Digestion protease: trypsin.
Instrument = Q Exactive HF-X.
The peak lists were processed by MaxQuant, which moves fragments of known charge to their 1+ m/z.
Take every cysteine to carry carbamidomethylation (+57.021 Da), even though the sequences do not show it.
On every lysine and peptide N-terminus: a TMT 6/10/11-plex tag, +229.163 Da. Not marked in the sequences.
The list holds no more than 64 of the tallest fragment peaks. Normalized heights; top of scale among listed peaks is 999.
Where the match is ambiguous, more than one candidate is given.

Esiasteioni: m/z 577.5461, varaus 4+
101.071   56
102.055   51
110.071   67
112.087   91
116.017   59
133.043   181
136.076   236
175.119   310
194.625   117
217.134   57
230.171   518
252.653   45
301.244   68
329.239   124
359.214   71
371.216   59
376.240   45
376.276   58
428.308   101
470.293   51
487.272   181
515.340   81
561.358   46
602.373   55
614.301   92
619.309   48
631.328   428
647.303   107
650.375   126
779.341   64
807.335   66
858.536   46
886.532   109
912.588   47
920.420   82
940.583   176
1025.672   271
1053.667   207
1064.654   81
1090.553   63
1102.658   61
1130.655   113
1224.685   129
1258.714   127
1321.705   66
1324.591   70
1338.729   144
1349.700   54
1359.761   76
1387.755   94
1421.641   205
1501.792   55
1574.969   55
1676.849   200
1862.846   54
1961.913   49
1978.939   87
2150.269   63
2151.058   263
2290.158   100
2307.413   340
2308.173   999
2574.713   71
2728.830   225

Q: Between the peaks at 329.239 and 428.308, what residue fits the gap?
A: Gap: 99.069 | Match: valine (V) | Residue mass: 99.068

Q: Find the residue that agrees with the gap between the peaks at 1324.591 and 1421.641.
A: A difference of 97.050 is observed; it matches proline (P), residue mass 97.053.

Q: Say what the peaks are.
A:
230.171 tag ion
631.328 y5+
175.119 y1+
1421.641 y12+
1676.849 b13+
1258.714 b9+
329.239 b1+
194.625 y3++
1130.655 b8+
886.532 b6+
428.308 b2+
1387.755 b10+
614.301 y5-NH3+
112.087 imm R-NH3
1978.939 y17+
920.420 y8+
515.340 b3+
1359.761 a10+
1324.591 y11+
301.244 a1+
1102.658 a8+
371.216 y3-NH3+
101.071 imm Q
602.373 b4+
1862.846 y16-NH3+
102.055 imm E
1961.913 y17-NH3+
858.536 a6+

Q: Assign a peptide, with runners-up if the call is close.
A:
1) VVSSQRPFQESSDNEGRR (almost certain, 99%)

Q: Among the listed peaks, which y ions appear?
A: y1, y3, y5, y8, y11, y12 and y17.

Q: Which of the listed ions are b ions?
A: b1, b2, b3, b4, b6, b8, b9, b10 and b13.

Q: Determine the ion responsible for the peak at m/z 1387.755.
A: The annotation at m/z 1387.755 is b10+, which stands for the first 10 residues (VVSSQRPFQE), charge 1+.